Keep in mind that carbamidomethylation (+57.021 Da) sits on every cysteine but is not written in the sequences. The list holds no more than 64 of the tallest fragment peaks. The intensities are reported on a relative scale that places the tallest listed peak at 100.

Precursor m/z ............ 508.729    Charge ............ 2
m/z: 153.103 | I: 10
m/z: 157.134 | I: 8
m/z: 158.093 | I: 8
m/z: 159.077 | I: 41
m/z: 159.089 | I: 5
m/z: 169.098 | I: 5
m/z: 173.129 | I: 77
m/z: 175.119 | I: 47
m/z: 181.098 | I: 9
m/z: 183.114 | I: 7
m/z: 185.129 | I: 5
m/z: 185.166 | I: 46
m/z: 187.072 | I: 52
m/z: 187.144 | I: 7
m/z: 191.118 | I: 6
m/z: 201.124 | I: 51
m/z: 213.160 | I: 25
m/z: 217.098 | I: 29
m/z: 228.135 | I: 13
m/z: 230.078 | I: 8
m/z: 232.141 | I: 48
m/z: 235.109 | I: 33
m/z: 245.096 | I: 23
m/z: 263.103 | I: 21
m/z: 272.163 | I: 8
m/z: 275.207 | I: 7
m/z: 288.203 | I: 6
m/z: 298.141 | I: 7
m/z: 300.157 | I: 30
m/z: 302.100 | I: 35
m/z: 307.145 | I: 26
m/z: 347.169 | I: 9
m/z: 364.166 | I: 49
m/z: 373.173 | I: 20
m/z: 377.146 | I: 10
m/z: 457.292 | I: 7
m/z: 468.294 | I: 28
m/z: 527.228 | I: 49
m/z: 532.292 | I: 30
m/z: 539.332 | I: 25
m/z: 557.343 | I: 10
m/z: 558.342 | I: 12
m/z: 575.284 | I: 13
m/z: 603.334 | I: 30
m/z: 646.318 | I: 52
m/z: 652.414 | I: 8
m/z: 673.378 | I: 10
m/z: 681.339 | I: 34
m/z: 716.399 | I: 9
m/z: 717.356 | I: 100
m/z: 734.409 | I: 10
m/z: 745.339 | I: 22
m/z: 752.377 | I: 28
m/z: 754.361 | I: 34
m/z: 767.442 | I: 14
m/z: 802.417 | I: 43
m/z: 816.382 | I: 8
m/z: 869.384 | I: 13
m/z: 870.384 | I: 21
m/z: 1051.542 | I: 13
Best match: FDNLYGCK [confident]
PTMs: only the fixed ones | Elemental formula: C45H65N11O14S | Calculated mass: 1015.4433 Da | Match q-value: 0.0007
Interpreted peaks: 307.145 is y2 +CK, 364.166 is y3 +G, 527.228 is y4 +Y, 754.361 is y6 +NL, 869.384 is y7 +D, 263.103 is b2 +FD, 377.146 is b3 +N, 245.096 is b2-H2O, 235.109 is a2

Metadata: Experimental condition: organism: Thalassiosira pseudonana; strain: CCMP1335; material: whole cells; treatment: cobalt added (no zinc); time: log phase; medium: EDTA-buffered trace metal seawater medium. Proteins were digested with trypsin. Analysis was carried out on Q Exactive.